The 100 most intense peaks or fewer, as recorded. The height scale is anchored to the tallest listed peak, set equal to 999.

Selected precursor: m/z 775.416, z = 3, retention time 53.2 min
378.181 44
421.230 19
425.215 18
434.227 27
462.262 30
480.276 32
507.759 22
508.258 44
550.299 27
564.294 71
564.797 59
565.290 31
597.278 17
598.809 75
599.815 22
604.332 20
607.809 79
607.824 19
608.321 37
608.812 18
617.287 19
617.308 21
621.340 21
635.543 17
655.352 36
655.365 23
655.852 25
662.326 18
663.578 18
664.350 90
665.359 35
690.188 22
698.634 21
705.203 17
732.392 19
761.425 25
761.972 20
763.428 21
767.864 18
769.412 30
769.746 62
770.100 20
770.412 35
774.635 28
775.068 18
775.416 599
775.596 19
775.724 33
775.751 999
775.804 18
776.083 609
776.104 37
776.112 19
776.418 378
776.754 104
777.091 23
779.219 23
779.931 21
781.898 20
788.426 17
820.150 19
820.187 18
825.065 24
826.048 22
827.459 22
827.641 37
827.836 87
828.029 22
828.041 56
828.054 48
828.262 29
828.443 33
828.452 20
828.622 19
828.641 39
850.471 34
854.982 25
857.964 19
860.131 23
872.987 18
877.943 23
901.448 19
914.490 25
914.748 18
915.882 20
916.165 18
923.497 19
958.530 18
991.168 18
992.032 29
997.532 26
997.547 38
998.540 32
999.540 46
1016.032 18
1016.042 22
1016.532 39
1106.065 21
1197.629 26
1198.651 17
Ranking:
1. RDHHAHLFLSIFSGILADFK | almost certain
Formula: C109H162N30O27
Theoretical neutral mass: 2323.2226 Da
Bonds covered: 10 of 19
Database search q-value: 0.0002
Source protein: 4-aminobutyrate aminotransferase, mitochondrial (Abat, P61922)
Location: 481-500
Species: Mus musculus
Measured neutral mass: 2323.226 Da
Order taken from the database: R1-A5, H6-L7, G14-A17, F19-K20
Annotated peaks:
775.751 → precursor(3+) 13C
776.083 → precursor(3+) 13C2
775.416 → precursor(3+)
776.418 → precursor(3+) 13C3
664.350 → b11(2+)
607.809 → b10(2+)
598.809 → b10-H2O(2+)
564.294 → b9(2+)
769.746 → precursor-NH3(3+)
564.797 → b9(2+) 13C
1016.532 → b18(2+) 13C
655.352 → b11-H2O(2+)
850.471 → y8
998.540 → y9 13C
769.412 → precursor-H2O(3+)
434.227 → b7(2+)
1197.629 → y11
997.532 → y9
655.852 → b11-H2O(2+) 13C
914.490 → b16-NH3(2+)
507.759 → b8(2+)
763.428 → y7
617.287 → b5
425.215 → b7-H2O(2+)
1016.032 → b18(2+)
958.530 → b17(2+)

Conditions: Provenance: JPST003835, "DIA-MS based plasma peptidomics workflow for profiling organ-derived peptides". The sample was obtained from Mus musculus. The sample: material: liver; extract: endogenous peptide extract. The analysis was done without digesting the sample with a protease. Which instrument? timsTOF HT.